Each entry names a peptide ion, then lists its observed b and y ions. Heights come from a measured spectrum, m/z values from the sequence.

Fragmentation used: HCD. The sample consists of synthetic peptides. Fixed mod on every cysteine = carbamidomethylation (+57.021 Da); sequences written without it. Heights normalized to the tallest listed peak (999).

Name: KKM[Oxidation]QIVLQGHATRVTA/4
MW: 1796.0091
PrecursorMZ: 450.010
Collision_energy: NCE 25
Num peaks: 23
129.102 164 b2²⁺
191.103 15 y2
266.649 17 b4²⁺
323.191 176 b5²⁺
372.725 181 b6²⁺
378.212 82 y7²⁺
384.888 177 y11³⁺
393.894 201 b10³⁺
406.722 71 y8²⁺
417.573 70 b11³⁺
429.267 24 b7²⁺
470.752 163 y9²⁺
514.280 32 y14³⁺
521.807 41 b9²⁺
527.294 999 y10²⁺
532.291 70 b4
547.320 123 y5
556.979 173 y15³⁺
569.994 50 b15³⁺
576.828 910 y11²⁺
618.357 267 y6
633.370 88 y12²⁺
812.437 45 y8

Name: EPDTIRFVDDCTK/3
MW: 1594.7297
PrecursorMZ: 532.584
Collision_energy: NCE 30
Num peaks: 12
147.113 126 y1
248.160 139 y2
408.191 234 y3
520.745 875 y8²⁺
523.218 326 y4
577.287 795 y9²⁺
627.811 647 y10²⁺
638.245 907 y5
685.324 999 y11²⁺
733.851 40 y12²⁺
737.313 186 y6
884.382 127 y7

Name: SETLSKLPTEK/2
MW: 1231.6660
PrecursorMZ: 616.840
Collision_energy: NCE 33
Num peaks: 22
147.113 174 y1
217.082 695 b2
276.155 132 y2
318.130 466 b3
377.203 73 y3
401.737 79 y7²⁺
431.214 56 b4
458.279 107 y8²⁺
474.256 999 y4
508.803 387 y9²⁺
518.246 52 b5
573.324 51 y10²⁺
587.340 323 y5
646.341 41 b6
715.435 196 y6
759.425 171 b7
802.467 789 y7
856.477 8 b8
915.551 290 y8
957.525 19 b9
1016.599 307 y9
1086.568 20 b10

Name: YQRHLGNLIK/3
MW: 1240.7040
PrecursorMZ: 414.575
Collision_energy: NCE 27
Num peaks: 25
147.113 356 y1
244.166 5 y4²⁺
260.197 68 y2
292.129 30 b2
293.148 126 b4²⁺
329.218 29 y6²⁺
349.690 67 b5²⁺
373.281 15 y3
378.201 64 b6²⁺
397.748 16 y7²⁺
435.222 973 b7²⁺
448.230 52 b3
475.798 123 y8²⁺
487.324 29 y4
491.764 999 b8²⁺
539.828 208 y9²⁺
544.345 212 y5
548.307 105 b9²⁺
585.289 201 b4
657.429 93 y6
698.373 30 b5
755.395 15 b6
794.488 6 y7
869.438 102 b7
982.522 99 b8

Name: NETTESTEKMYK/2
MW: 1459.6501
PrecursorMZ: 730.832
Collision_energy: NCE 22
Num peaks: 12
147.113 115 y1
244.093 827 b2
310.176 151 y2
345.140 144 b3
609.290 999 y10²⁺
673.811 132 y11²⁺
886.434 395 y7
1015.477 439 y8
1116.524 624 y9
1151.489 173 b10
1217.572 625 y10
1314.552 154 b11

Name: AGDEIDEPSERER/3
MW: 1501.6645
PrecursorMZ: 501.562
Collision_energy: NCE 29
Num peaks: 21
129.066 173 b2
175.119 71 y1
230.635 16 y3²⁺
244.093 212 b3
304.162 13 y2
338.672 9 y5²⁺
373.135 105 b4
387.199 494 y6²⁺
451.720 844 y7²⁺
460.263 28 y3
486.219 15 b5
509.233 999 y8²⁺
565.775 892 y9²⁺
601.246 3 b6
630.297 626 y10²⁺
676.337 8 y5
687.810 656 y11²⁺
716.321 904 y12²⁺
773.390 35 y6
902.433 8 y7
1017.460 12 y8

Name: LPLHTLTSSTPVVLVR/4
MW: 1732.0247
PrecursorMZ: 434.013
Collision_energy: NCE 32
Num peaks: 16
175.119 300 y1
211.144 84 b2
243.674 45 y4²⁺
274.187 256 y2
281.671 18 b5²⁺
341.734 20 y6²⁺
387.271 804 y3
432.253 23 b8²⁺
461.287 30 b4
486.340 999 y4
562.335 80 b5
585.408 376 y5
675.419 29 b6
682.461 37 y6
776.466 72 b7
863.499 38 b8

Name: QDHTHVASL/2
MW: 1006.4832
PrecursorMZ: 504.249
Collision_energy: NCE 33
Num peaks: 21
110.071 101 Imm-H
132.102 392 y1
219.134 999 y2
244.093 56 b2
290.171 99 y3
310.133 310 b5²⁺
359.667 335 b6²⁺
382.706 45 y7²⁺
389.239 20 y4
395.186 256 b7²⁺
438.702 152 b8²⁺
440.220 18 y8²⁺
482.199 86 b4
526.298 71 y5
619.258 702 b5
627.346 60 y6
718.327 163 b6
764.405 87 y7
789.364 103 b7
876.396 30 b8
879.432 39 y8

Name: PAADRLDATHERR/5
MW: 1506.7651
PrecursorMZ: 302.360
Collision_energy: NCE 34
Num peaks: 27
166.114 285 y2²⁺
169.097 159 b2
175.119 999 y1
199.779 92 y4³⁺
230.635 194 y3²⁺
233.461 9 y5³⁺
240.134 26 b3
256.135 342 b5²⁺
257.140 20 y6³⁺
299.164 609 y4²⁺
312.677 58 b6²⁺
331.220 169 y2
333.177 12 y8³⁺
349.688 243 y5²⁺
355.161 19 b4
370.190 215 b7²⁺
385.207 862 y6²⁺
385.211 862 y9³⁺
405.709 11 b8²⁺
423.553 107 y10³⁺
442.720 148 y7²⁺
447.232 210 y11³⁺
460.263 111 y3
511.262 24 b5
597.322 36 y4
698.369 11 y5
739.373 46 b7

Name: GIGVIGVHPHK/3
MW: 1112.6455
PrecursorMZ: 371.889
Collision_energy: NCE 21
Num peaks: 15
147.113 45 y1
171.113 169 b2
191.116 12 y3²⁺
228.134 30 b3
284.172 25 y2
327.203 40 b4
337.690 50 y6²⁺
381.224 99 y3
394.232 332 y7²⁺
443.767 51 y8²⁺
472.277 999 y9²⁺
518.283 53 y4
617.352 20 y5
674.373 168 y6
787.457 96 y7